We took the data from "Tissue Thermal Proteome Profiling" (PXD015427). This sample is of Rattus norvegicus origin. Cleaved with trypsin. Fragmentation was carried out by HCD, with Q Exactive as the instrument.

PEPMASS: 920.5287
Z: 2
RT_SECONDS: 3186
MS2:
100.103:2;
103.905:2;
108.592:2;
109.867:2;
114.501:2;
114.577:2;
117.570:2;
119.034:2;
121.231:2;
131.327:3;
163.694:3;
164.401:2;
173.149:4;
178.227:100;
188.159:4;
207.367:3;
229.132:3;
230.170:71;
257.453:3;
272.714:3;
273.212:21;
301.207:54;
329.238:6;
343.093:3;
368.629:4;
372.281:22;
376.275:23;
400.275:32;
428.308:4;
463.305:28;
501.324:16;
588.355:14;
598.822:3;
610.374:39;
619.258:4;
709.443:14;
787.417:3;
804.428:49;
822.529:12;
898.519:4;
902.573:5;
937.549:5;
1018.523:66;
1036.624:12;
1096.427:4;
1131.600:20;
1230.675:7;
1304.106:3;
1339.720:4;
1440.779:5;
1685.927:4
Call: (tmt)-AVTSTDVDIVFSK(tmt)
Chance of being right: 99%
Alternative assignments: none in contention
PTMs: a TMT 6/10/11-plex tag on the N-terminus and a TMT 6/10/11-plex tag on K13
Molecular formula: C77[13C]8H140N16[15N]2O26
Precursor error: +1.8 ppm
Share of listed intensity explained: 73%
Cleavages seen: 11 of 12
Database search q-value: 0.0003
Source protein: Tubulin polymerization-promoting protein family member 2 (Tppp2, A0ABK0LEE1)
Residues: 112-124
Taxon: Rattus norvegicus
Residues the ladder does not order: T5-D6
Matched peaks:
376.28 y1
463.31 y2
610.37 y3
709.44 y4
822.53 y5
937.55 y6
1036.62 y7
1339.72 y10
1440.78 y11
301.21 b1
400.28 b2
501.32 b3
588.36 b4
804.43 b6
1018.52 b8
1131.60 b9
1230.68 b10
273.21 a1
372.28 a2
230.17 tag ion